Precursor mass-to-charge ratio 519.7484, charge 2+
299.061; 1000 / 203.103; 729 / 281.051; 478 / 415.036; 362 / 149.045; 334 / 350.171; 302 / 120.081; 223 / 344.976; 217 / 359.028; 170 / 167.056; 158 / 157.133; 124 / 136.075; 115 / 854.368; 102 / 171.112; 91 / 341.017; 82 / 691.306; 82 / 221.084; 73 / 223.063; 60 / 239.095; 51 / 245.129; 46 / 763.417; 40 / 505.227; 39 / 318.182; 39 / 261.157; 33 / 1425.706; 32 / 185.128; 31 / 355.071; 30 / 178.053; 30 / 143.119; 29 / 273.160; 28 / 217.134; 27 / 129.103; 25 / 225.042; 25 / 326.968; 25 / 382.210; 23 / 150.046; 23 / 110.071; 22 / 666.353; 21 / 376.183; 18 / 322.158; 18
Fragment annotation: y(2) +NK (261.157) | y(3) +D (376.183) | y(4) +E (505.227) | y(5) +W (691.306) | y(6) +Y (854.368) | b(2) +AL (185.128) | y(1)-H2O (129.103) | a(2) (157.133) | Y immonium (136.075)
Best match: ALYWEDNK
Probability: 90%
Other possibilities: none found
Modifications: none | Molecular formula: C48H67N11O15 | Theoretical neutral mass: 1037.4818 Da | Precursor error: +0.4 ppm | Share of listed intensity explained: 11% | Backbone bonds with an ion: 5 of 7 | Protein: Tudor domain-containing protein 3 (TDRD3, Q9H7E2) | Position in protein: 564-571 | Observed mass: 1037.482 Da

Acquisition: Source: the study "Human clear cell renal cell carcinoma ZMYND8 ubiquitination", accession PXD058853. The sample is from Homo sapiens. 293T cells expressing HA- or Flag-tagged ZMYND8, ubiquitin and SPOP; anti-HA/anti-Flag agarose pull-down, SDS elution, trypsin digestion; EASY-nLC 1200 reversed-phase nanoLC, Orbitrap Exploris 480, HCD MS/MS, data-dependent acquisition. The sample: strain: HEK293T; material: cell lysate immunoprecipitate; genotype: overexpression of tagged ZMYND8, ubiquitin and SPOP. The digestion used trypsin. Fragment m/z values are singly charged equivalents where a charge could be assigned, and as recorded otherwise.